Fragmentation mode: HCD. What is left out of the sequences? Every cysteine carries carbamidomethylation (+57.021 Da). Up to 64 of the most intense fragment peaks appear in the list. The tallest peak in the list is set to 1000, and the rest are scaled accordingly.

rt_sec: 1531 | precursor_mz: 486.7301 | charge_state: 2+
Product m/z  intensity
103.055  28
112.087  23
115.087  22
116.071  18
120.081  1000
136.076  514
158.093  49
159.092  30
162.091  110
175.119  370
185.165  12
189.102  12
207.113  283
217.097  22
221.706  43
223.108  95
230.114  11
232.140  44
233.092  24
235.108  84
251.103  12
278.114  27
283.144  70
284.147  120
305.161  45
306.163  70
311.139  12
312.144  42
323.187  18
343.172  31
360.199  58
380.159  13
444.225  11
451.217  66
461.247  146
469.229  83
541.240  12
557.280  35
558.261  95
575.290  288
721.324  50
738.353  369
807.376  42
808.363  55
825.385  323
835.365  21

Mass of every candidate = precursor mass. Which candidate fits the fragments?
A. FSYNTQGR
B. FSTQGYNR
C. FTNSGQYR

A, namely FSYNTQGR.

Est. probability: 0.99
Peak annotations: Imm-R-NH3 at 112.09, Imm-F at 120.08, Imm-Y at 136.08, y1-NH3 at 158.09, y1 at 175.12, a2 at 207.11, b2-H2O at 217.10, int. SY-CO at 223.11, int. TQ at 230.11, y2 at 232.14, int. SY-H2O at 233.09, b2 at 235.11, int. SY at 251.10, int. YN at 278.11, y3-NH3 at 343.17, y3 at 360.20, b3-H2O at 380.16, y4 at 461.25, y5-H2O at 557.28, y5-NH3 at 558.26, y5 at 575.29, y6-NH3 at 721.32, y6 at 738.35, y7-H2O at 807.38, y7-NH3 at 808.36, y7 at 825.39